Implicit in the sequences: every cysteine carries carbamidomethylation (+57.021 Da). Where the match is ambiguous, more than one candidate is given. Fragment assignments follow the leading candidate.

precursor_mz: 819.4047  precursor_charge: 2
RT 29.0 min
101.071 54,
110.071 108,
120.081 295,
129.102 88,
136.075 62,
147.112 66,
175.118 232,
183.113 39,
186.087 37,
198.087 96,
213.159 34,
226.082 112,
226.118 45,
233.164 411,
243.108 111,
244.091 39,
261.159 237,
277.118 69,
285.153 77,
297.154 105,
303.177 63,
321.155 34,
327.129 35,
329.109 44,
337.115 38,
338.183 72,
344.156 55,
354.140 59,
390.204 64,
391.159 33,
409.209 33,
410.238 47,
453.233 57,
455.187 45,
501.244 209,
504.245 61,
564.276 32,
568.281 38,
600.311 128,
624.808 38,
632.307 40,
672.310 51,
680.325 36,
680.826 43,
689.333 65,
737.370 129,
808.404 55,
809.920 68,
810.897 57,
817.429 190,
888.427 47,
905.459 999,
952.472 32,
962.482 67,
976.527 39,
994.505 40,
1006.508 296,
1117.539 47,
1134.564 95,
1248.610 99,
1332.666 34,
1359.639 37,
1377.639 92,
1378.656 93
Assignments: y1 at 175.118 | y2 at 338.183 | y3 at 501.244 | y4 at 600.311 | y5 at 737.370 | y6 at 808.404 | y7 at 905.459 | y7(2+) at 453.233 | y8 at 1006.508 | y9 at 1134.564 | y10 at 1248.610 | y10(2+) at 624.808 | y11 at 1377.639 | y11(2+) at 689.333 | b2 at 261.159 | b3 at 390.204 | b4 at 504.245 | b5 at 632.307 | y2-NH3 at 321.155 | y7-NH3 at 888.427 | y9-NH3 at 1117.539 | y11-H2O at 1359.639 | y11-H2O(2+) at 680.325 | a2 at 233.164 | precursor-NH3(2+) at 810.897 | int. EN-H2O at 226.082 | int. NQ at 243.108 | int. EN at 244.091 | int. FE at 277.118 | int. NQT at 344.156 | int. FEN at 391.159 | imm Q at 101.071 | imm H at 110.071 | imm F at 120.081 | imm Y at 136.075 | y11-H2O(2+) iso1 at 680.826
ID: LFENQTPAHVYYR
Reliability: 99%
Other candidates: none found
Mass error: -3.0 ppm; Intensity explained: 74%; Backbone bonds with an ion: 11 of 12; Taxon: Homo sapiens; Neutral mass: 1636.795 Da

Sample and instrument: Species sampled: Homo sapiens. Experimental condition: run type: fraction series; strain: HCCLM3; material: cells; health: hepatocellular carcinoma; method: Q Exactive, data-dependent LC-MS/MS. The peptide ions were fragmented by HCD.